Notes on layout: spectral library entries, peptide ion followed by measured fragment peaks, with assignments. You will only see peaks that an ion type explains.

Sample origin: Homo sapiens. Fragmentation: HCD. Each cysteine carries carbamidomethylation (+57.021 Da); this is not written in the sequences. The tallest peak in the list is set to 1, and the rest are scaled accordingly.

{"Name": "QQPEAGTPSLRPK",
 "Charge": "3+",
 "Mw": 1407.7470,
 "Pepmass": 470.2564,
 "mz": [697.43,600.38,349.22,239.11,227.10,199.11,129.07,240.10,513.35,298.14,465.21,926.54,593.27,576.82,567.82,257.12,456.21,454.28,582.37,129.10,390.74,855.50],
 "int": [1.000,0.657,0.575,0.368,0.356,0.274,0.269,0.261,0.252,0.188,0.182,0.170,0.142,0.130,0.120,0.075,0.072,0.065,0.059,0.058,0.053,0.052],
 "ann": ["y6+","y5+","y6++","b2-H2O+","internal PE","internal TP","internal AG","b2-NH3+","y4+","internal PEA","b4-H2O+","y9+","b6-H2O+","y11++","y11-H2O++","b2+","internal PEAGT","internal PSLR","y5-H2O+","y1-H2O+","y7-H2O++","y8+"]}
ID confidence: 99%

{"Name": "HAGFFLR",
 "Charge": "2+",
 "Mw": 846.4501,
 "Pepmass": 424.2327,
 "mz": [710.40,110.07,639.36,209.10,181.11,175.12,120.08,352.17,271.18,248.11,418.25,276.13,582.34,158.09,560.26,415.23,288.20,435.27,693.38,413.19,233.17,622.34,261.16,532.27,266.13],
 "int": [1.000,0.960,0.870,0.546,0.370,0.286,0.149,0.116,0.096,0.096,0.090,0.081,0.073,0.068,0.063,0.059,0.044,0.042,0.041,0.041,0.040,0.039,0.037,0.026,0.023],
 "ann": ["y6+","H immonium","y5+","b2+","a2+","y1+","F immonium","internal GFF","y2-NH3+","b3-H2O+","y3-NH3+","internal AGF","y4+","y1-NH3+","b5+","precursor-H2O++","y2+","y3+","y6-NH3+","b4+","internal FL-CO","y5-NH3+","internal FL","a5+","b3+"]}
ID confidence: 99%